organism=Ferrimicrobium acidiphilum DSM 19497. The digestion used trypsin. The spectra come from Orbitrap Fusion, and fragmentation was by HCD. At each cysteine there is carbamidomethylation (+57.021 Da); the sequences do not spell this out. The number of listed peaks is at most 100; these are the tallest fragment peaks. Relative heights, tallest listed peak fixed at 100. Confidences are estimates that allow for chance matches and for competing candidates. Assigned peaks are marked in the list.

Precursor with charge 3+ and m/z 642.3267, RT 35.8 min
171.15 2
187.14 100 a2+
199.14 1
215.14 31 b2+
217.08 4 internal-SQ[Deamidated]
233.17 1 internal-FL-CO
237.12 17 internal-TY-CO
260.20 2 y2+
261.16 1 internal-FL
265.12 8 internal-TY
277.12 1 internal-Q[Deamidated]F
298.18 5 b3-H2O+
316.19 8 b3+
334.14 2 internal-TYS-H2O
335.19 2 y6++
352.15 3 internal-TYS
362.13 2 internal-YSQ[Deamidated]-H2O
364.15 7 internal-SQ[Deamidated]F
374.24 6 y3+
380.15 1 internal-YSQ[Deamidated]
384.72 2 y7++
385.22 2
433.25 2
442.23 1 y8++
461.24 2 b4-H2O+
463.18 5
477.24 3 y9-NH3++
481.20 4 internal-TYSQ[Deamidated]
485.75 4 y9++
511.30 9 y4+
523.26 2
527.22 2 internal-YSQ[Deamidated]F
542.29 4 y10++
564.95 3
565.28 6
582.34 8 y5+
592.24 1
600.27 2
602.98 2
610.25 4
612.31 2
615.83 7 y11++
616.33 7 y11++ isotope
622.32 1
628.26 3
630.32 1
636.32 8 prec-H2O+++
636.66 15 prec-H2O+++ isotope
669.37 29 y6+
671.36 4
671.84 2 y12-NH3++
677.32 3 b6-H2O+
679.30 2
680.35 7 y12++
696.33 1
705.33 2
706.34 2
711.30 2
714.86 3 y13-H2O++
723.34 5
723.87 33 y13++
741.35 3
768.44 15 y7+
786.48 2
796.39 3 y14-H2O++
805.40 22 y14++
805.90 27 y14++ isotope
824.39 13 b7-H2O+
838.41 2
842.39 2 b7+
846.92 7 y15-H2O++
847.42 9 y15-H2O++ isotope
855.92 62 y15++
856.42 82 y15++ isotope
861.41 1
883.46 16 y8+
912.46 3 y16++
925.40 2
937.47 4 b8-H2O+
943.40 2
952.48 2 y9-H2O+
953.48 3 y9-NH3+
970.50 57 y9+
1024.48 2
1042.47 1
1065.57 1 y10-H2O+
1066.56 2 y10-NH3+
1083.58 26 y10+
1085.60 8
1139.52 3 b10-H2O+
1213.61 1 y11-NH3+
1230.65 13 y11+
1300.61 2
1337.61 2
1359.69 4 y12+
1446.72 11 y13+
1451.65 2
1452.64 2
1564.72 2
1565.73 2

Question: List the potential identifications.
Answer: TLTYSQ[Deamidated]FLSDVSAHNIK
Assignment confidence: 99%
Other candidates: none close

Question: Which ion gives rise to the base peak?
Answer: At m/z 187.14 the ion is a2+, which denotes the first 2 residues (TL), charge 1+, minus CO.

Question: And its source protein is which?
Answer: ATP-dependent zinc metalloprotease FtsH (ftsH1, A0A0D8FZ00), residues 74 to 90.